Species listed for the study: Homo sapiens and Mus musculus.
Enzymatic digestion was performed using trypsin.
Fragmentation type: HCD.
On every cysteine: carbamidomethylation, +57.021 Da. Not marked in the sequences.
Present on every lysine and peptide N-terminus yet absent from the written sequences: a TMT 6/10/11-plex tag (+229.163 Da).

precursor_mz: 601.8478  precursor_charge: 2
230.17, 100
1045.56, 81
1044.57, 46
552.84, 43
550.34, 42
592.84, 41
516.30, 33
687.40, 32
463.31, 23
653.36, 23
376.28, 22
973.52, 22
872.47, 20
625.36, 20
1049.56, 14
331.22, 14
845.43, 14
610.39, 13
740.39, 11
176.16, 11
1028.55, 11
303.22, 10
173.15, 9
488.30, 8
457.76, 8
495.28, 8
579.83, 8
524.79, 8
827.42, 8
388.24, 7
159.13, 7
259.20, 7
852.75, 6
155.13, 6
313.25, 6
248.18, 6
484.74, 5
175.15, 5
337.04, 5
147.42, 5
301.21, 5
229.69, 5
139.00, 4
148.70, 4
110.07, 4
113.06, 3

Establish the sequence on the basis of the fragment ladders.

Precursor at m/z 601.8478 and 2+, hence neutral mass 1201.681 Da.

The y-ion series, read from the C-terminus, with a start of 19.018 (water plus a proton):
y1 376.28: +357.26 = K(+229.16)
y2 463.31: +87.03 = S
y3 550.34: +87.03 = S
y4 687.40: +137.06 = H
y6 872.47: +185.07 = a gap that could be A + N, or G + Q
Gap from the last y ion to MH+: 330.22 = T with the terminal +229.16

For the b series, read from the N-terminus and start from a proton (1.007):
b1 331.22: +330.21 = T with the terminal +229.16
b2 388.24: +57.02 = G
b3 516.30: +128.06 = Q
b4 653.36: +137.06 = H
b5 740.39: +87.03 = S
b6 827.42: +87.03 = S
From the last b ion to the whole peptide (MH+ - H2O): 357.26 = K(+229.16)

With a calculated mass of 1201.682 Da, TGQHSSK is the matched peptide.

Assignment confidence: 0.99
Fragment assignments:
110.07,imm(H)
230.17,whole tag
303.22,a1
331.22,b1
376.28,y1
388.24,b2
463.31,y2
488.30,a3
516.30,b3
550.34,y3
592.84,p-H2O++
625.36,a4
653.36,b4
687.40,y4
740.39,b5
827.42,b6
872.47,y6